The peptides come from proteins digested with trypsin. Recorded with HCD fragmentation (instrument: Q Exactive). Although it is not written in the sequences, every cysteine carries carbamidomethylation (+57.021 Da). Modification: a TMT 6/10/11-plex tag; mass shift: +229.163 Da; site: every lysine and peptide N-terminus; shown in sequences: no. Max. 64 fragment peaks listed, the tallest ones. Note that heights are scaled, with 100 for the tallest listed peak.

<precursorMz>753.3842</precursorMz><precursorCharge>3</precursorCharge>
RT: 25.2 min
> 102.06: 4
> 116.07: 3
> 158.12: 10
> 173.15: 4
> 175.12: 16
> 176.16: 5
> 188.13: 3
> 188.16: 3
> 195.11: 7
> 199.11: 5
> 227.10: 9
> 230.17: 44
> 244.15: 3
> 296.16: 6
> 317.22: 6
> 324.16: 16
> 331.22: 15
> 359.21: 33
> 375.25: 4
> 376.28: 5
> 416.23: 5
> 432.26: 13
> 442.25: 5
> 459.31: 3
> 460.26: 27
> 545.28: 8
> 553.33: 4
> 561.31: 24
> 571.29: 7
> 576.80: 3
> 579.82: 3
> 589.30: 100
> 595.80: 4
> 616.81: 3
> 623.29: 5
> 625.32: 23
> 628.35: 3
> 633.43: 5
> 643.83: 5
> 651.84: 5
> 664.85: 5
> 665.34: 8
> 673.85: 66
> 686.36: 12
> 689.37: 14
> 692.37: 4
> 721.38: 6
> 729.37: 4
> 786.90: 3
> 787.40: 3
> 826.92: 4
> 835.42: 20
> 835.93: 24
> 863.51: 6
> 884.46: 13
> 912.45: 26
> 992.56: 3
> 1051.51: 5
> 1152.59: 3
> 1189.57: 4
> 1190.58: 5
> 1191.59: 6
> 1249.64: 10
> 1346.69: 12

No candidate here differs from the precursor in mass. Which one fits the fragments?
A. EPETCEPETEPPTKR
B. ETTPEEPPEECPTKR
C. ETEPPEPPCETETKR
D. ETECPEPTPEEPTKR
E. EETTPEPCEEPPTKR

Option C: ETEPPEPPCETETKR. Tally of matched b and y ions: 6 for A, 7 for B, 19 for C, 7 for D and 7 for E.

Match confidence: 99%
Identified fragments: 175.12 -> y1, 633.43 -> y3, 317.22 -> y3++, 863.51 -> y5, 432.26 -> y5++, 992.56 -> y6, 1152.59 -> y7, 576.80 -> y7++, 1249.64 -> y8, 625.32 -> y8++, 1346.69 -> y9, 673.85 -> y9++, 786.90 -> y11++, 835.42 -> y12++, 359.21 -> b1, 460.26 -> b2, 589.30 -> b3, 686.36 -> b4, 912.45 -> b6, 616.81 -> y8-NH3++, 664.85 -> y9-H2O++, 665.34 -> y9-NH3++, 729.37 -> y10-H2O++, 826.92 -> y12-NH3++, 442.25 -> b2-H2O, 571.29 -> b3-H2O, 331.22 -> a1, 561.31 -> a3, 884.46 -> a6, 195.11 -> internal PP, 199.11 -> internal EP-CO, 227.10 -> internal EP, 324.16 -> internal EPP, 459.31 -> internal TK, 102.06 -> imm(E), 230.17 -> tag ion, 787.40 -> y11++ 13C, 835.93 -> y12++ 13C